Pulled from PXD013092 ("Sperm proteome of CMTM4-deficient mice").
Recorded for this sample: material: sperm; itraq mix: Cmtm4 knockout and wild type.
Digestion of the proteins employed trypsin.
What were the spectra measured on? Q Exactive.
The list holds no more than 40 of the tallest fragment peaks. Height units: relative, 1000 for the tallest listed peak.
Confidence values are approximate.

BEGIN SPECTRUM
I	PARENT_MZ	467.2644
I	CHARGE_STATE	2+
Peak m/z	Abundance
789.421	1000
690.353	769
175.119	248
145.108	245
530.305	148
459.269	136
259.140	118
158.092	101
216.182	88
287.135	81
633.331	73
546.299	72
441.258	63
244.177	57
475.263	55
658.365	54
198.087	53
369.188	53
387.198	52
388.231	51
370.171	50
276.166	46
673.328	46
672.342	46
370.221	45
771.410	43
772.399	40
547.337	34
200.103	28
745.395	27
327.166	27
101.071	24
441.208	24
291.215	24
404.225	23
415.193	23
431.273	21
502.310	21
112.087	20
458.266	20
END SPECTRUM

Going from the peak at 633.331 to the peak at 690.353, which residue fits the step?
It works out to 57.022, which fits glycine (G) (residue mass 57.021).

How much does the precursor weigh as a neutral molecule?
In daltons, 932.514, from (m/z − 1.00728) × 2.

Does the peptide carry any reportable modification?
Yes: an iTRAQ 4-plex tag on the N-terminus.

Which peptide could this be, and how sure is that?
(itraq4)-VGSAAQTR - 99%

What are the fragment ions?
101.071: immonium Q, 112.087: immonium R-NH3, 145.108: intact tag, 158.092: y(1)-NH3, 175.119: y(1), 200.103: int AQ, 216.182: a(1), 244.177: b(1), 259.140: y(2)-NH3, 276.166: y(2), 287.135: int GSAA, 370.221: b(3)-H2O, 387.198: y(3)-NH3, 388.231: b(3), 404.225: y(3), 431.273: a(4), 441.258: b(4)-H2O, 459.269: b(4), 475.263: y(4), 502.310: a(5), 530.305: b(5), 546.299: y(5), 633.331: y(6), 658.365: b(6), 672.342: y(7)-H2O, 673.328: y(7)-NH3, 690.353: y(7)

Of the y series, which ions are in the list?
y1, y2, y3, y4, y5, y6 and y7.